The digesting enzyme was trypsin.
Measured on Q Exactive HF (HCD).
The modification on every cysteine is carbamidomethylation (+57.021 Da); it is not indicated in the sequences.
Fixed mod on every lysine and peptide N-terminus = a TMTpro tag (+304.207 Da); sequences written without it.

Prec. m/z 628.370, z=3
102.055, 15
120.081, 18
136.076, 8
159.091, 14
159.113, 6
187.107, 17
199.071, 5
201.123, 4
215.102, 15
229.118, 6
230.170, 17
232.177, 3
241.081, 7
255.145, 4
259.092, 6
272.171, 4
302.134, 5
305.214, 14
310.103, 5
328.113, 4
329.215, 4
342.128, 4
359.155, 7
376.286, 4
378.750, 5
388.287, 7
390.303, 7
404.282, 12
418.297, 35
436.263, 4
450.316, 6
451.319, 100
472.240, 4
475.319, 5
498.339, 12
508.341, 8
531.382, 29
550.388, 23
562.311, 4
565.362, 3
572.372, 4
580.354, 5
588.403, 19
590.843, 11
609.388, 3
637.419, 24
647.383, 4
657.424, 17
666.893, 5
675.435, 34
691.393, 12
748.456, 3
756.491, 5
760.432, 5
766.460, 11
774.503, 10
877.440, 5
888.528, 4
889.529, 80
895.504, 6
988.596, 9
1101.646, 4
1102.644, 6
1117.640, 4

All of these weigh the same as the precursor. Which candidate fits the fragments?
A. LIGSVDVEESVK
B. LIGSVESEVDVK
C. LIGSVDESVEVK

Answer: A

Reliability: very high, 99%
Matched peaks: 451.319 (y1+); 550.388 (y2+); 637.419 (y3+); 766.460 (y4+); 895.504 (y5+); 418.297 (b1+); 531.382 (b2+); 588.403 (b3+); 675.435 (b4+); 774.503 (b5+); 889.529 (b6+); 988.596 (b7+); 1117.640 (b8+); 748.456 (y4-H2O+); 657.424 (b4-H2O+); 756.491 (b5-H2O+); 390.303 (a1+); 159.113 (int SV-CO); 187.107 (int SV); 201.123 (int VE-CO); 215.102 (int VD); 229.118 (int VE); 241.081 (int EE-H2O); 259.092 (int EE); 302.134 (int SVD); 359.155 (int GSVD); 102.055 (E immonium); 305.214 (intact tag)